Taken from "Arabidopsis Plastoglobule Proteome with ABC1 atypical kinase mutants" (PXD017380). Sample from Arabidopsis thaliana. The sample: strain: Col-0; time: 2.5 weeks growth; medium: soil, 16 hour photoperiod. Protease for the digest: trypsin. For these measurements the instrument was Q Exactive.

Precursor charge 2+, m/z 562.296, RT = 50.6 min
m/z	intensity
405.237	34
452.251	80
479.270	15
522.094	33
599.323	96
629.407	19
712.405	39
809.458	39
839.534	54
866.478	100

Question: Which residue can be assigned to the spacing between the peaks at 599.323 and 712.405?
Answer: The gap amounts to 113.082; the matching residue is leucine or isoleucine (L/I) at residue mass 113.084.

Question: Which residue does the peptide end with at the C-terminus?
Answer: K, lysine.

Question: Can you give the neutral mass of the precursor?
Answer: 1122.577 Da, where the mass equals 2 times (m/z − 1.00728).

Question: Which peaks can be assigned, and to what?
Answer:
866.478	y8
599.323	y5
452.251	y4
809.458	y7
712.405	y6
405.237	y7++

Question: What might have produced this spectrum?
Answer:
1) EQGPLFGFTK (99%)

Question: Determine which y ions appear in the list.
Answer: y4, y5, y6, y7 and y8.

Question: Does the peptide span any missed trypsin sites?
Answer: No.

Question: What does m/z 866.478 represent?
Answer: m/z 866.478 corresponds to y8, i.e. the last 8 residues (GPLFGFTK), charge 1+.

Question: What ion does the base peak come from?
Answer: m/z 866.478 is assigned as y8, that is, the last 8 residues (GPLFGFTK), charge 1+.